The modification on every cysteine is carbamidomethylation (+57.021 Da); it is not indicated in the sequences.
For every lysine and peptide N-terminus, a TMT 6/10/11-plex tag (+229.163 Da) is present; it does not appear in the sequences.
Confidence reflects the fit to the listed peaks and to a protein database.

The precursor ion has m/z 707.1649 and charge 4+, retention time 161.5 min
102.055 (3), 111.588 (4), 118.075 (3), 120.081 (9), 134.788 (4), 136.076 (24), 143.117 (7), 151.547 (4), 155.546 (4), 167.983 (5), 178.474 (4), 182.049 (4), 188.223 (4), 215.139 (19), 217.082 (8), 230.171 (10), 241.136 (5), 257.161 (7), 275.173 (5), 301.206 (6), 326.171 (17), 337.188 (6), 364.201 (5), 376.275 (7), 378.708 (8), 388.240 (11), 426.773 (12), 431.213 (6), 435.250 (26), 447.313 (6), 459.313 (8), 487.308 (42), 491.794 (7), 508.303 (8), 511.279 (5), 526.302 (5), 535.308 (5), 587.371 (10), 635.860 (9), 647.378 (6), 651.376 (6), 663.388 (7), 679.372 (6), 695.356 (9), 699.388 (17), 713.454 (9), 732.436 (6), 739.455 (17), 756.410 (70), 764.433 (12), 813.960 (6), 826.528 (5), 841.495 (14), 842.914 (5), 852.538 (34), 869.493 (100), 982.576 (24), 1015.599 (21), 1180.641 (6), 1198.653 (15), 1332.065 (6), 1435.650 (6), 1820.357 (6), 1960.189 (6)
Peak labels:
ion	m/z
immonium E	102.055
immonium Y	136.076
tag ion	230.171
y1	376.275
y2-CH4SO	459.313
y4-CH4SO	587.371
y10^2+	635.860
y11-CH4SO^2+	647.378
y4	651.376
y11^2+	679.372
b5	739.455
y13^2+	764.433
y14^2+	813.960
b6	852.538
b7	1015.599
Leading candidate: IVAPELYIAVGISGAIQHLAGM[+15.9949]K (prob. 90%)
Modified residues: oxidation on M22; Molecular formula: C124[13C]8H219N29[15N]2O34S; Calculated mass: 2824.6291 Da; Mass error: +0.5 ppm; Matched intensity: 23%; Cleavages seen: 9 of 22; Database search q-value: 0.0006; Protein match: Electron transfer flavoprotein subunit alpha, mitochondrial (ETFA, A0ABI7Y222); Residues: 354-376; Taxon: Felis catus; Measured neutral mass: 2824.630 Da; Stretches of unproven order: I1-E5, I8-A9, G11-I12, G14-L19, A20-M22

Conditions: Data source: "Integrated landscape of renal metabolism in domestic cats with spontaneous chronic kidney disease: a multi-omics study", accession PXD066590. This one is from Felis catus. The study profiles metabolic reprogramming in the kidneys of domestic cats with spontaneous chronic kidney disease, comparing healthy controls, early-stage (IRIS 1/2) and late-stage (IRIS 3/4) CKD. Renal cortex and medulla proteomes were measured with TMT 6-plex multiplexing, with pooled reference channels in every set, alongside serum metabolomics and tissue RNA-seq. Experimental condition: material: kidney medulla. The sample was digested using trypsin. The mass spectrometer used for acquisition was Orbitrap Fusion Lumos.